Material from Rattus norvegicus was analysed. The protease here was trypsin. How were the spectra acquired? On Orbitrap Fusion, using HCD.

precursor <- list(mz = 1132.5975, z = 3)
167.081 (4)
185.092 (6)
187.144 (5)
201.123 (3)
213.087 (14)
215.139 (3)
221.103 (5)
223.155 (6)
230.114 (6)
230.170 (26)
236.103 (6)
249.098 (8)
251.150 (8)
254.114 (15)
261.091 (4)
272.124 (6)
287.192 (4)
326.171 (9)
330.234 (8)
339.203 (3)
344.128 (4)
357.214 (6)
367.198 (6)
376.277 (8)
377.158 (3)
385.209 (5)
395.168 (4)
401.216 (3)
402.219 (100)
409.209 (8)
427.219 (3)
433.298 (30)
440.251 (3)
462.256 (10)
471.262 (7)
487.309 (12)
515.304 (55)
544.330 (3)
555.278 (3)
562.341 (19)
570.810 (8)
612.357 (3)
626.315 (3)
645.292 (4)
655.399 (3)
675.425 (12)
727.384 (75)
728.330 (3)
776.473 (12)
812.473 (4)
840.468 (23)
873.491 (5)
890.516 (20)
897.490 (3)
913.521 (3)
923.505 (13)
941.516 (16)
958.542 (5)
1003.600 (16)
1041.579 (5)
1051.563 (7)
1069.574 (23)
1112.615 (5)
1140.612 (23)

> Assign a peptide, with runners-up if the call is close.
[+229.1629]-GDIPDLTQAPSSLMETLEQHLNTLEGK[+229.1629]
Chance of being right: 0.99

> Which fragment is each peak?
167.08: internal PS-H2O, 185.09: internal PS, 187.14: internal LT-CO, 201.12: internal SL, 213.09: internal PD, 215.14: internal LT, 223.16: internal HL-CO, 230.11: internal TQ, 230.17: tag ion, 251.15: internal HL, 254.11: internal PSS-H2O, 261.09: internal ME, 272.12: internal PSS, 287.19: b1, 326.17: internal DIP, 376.28: y1, 377.16: internal EQH-H2O, 385.21: internal PSSL, 395.17: internal EQH, 402.22: b2, 427.22: internal PDLT, 433.30: y2, 487.31: a3, 515.30: b3, 544.33: y3-H2O, 555.28: internal PDLTQ, 562.34: y3, 612.36: b4, 626.32: internal PDLTQA, 645.29: internal PSSLME, 675.43: y4, 727.38: b5, 776.47: y5, 812.47: a6, 840.47: b6, 873.49: y6-NH3, 890.52: y6, 913.52: a7, 923.51: b7-H2O, 941.52: b7, 1003.60: y7, 1041.58: a8, 1051.56: b8-H2O, 1069.57: b8, 1112.62: a9, 1140.61: b9

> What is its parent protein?
Clathrin coat assembly protein AP180 (Snap91, Q05140), residues 262 to 288.

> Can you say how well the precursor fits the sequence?
The calculated m/z comes out at 1132.5971, for an error of +0.3 ppm.

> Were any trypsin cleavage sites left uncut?
None were missed.

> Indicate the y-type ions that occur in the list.
y1, y2, y3, y4, y5, y6 and y7.